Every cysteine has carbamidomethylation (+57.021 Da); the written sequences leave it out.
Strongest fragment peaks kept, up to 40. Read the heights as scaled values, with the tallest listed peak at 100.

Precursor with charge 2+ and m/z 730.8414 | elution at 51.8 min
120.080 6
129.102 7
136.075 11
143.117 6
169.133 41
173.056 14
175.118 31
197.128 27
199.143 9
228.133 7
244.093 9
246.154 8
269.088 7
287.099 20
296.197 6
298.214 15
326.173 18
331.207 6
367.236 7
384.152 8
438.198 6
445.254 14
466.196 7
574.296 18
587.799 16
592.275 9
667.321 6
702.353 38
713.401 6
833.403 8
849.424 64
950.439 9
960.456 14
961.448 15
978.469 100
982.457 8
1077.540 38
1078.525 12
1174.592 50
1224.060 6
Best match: DGNPVEFQENGVR
Estimated confidence: very strong
Mods: none | Chemical formula: C61H93N19O23 | Matched intensity: 79% | Measured neutral mass: 1459.668 Da | Order not shown by the fragments: D1-G2, G11-V12
Interpreted peaks:
  120.080 immonium F
  169.133 int(PV-CO)
  173.056 b2
  175.118 y1
  197.128 int(PV)
  244.093 int(EN)
  269.088 b3-H2O
  287.099 b3
  326.173 int(PVE)
  331.207 y3
  384.152 b4
  445.254 y4
  466.196 b5-NH3
  574.296 y5
  587.799 y10 2+
  702.353 y6
  849.424 y7
  960.456 y8-H2O
  961.448 y8-NH3
  978.469 y8
  1077.540 y9
  1174.592 y10

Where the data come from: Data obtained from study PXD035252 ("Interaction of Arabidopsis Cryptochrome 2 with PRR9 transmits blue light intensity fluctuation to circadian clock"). The sample is from Arabidopsis thaliana. Sample conditions: genotype: PRR9:PRR9-GFP transgenic; material: seedlings; treatment: blue light 40 µmol m-2 s-1; time: 5 h blue light from ZT0 (ZT5); medium: MS medium with 3% sucrose; extract: GFP-Trap immunoprecipitation of PRR9-GFP, on-bead trypsin digest. Proteins were digested with trypsin. MS/MS on Orbitrap Fusion Lumos, fragmentation by HCD.